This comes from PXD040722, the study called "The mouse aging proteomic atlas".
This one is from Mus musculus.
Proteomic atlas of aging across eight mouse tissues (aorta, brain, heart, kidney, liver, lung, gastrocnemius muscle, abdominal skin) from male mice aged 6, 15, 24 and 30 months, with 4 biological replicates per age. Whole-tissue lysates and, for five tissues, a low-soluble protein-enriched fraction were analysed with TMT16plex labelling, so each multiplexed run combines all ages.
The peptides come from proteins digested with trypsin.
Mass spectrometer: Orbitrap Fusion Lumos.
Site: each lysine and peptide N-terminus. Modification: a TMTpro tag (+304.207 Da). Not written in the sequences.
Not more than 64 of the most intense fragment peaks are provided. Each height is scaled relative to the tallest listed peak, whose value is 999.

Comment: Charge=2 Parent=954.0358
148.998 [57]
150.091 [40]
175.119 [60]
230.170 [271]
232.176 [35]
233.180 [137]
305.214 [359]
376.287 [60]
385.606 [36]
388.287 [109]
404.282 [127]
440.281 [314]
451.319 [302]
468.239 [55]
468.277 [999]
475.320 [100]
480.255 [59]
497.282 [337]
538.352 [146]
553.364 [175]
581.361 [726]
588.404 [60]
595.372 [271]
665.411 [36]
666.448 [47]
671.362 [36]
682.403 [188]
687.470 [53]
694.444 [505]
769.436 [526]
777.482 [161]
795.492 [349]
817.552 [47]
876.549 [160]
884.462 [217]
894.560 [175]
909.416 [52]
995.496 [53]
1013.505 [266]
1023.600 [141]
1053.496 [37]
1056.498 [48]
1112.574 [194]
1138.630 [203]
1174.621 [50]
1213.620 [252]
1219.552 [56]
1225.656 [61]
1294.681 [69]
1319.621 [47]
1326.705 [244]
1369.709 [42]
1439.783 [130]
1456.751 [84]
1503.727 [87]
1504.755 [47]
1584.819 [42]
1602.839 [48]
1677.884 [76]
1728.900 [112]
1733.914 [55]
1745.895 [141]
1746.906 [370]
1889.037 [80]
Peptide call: YILTVEN(+0.98)SSGSK
P(correct): 99%
Formula: C72[13C]14H141N15[15N]4O28
Precursor mass error: +1.4 ppm
Explained intensity: 71%
Cleavages seen: 11 of 11
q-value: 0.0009
Organism: Mus musculus
Measured neutral mass: 1906.057 Da
Order not shown by the fragments: none
Peak labels: 468.277 b1; 581.361 b2; 769.436 y5; 694.444 b3; 305.214 cleaved tag; 795.492 b4; 440.281 a1; 451.319 y1; 595.372 y3; 1013.505 y7; 1213.620 y9; 1326.705 y10; 884.462 y6; 1138.630 b7; 1112.574 y8; 682.403 y4; 894.560 b5; 553.364 a2; 777.482 b4-H2O; 876.549 b5-H2O; 538.352 y2; 1023.600 b6; 1439.783 y11; 1456.751 b11; 1294.681 b9-H2O; 1225.656 b8; 995.496 y7-H2O; 666.448 a3; 1369.709 b10